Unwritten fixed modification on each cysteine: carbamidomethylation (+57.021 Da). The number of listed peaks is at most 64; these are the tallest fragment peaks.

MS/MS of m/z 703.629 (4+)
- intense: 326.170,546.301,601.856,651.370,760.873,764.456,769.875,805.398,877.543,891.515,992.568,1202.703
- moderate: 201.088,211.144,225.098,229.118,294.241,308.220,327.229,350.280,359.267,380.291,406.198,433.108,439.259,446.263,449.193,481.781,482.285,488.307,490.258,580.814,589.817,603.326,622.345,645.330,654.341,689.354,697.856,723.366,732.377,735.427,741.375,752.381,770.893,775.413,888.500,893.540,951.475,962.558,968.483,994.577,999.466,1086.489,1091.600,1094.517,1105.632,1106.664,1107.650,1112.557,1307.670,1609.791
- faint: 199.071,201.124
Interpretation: SHLRQLGVAESESSGAPIDLLYELVK, 99%
Protein's organism: Homo sapiens
Neutral mass: 2810.487 Da
Marked peaks: 1202.703 y10 | 992.568 y8 | 651.370 y5 | 760.873 b15-H2O++ | 601.856 y10++ | 326.170 PID internal | 805.398 b16++ | 546.301 b10++ | 764.456 y6 | 891.515 b8 | 769.875 b15++ | 877.543 y7 | 589.817 b11++ | 1091.600 b10 | 580.814 b11-H2O++ | 775.413 b22+++ | 446.263 b8++ | 654.341 b12++ | 488.307 y4 | 406.198 LYE internal | 697.856 b13++ | 645.330 b12-H2O++ | 439.259 PIDL internal | 225.098 b2 | 735.427 b6 | 689.354 b13-NH3++ | 359.267 y3 | 1307.670 b12 | 211.144 PI internal | 962.558 b9 | 1609.791 b16 | 481.781 b9++ | 741.375 b14++ | 732.377 b14-H2O++ | 622.345 b5 | 201.088 AE internal | 229.118 ID internal | 201.124 ID-CO internal

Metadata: Biological source: Homo sapiens. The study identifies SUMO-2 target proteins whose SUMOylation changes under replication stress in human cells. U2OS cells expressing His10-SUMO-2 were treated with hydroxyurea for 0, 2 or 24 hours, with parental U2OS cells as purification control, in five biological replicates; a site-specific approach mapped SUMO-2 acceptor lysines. Recorded for this sample: strain: U2OS; treatment: hydroxyurea; time: 2 h; extract: His10-SUMO-2 conjugate purification (denaturing). Protein digestion was performed with trypsin. Fragmentation technique: HCD.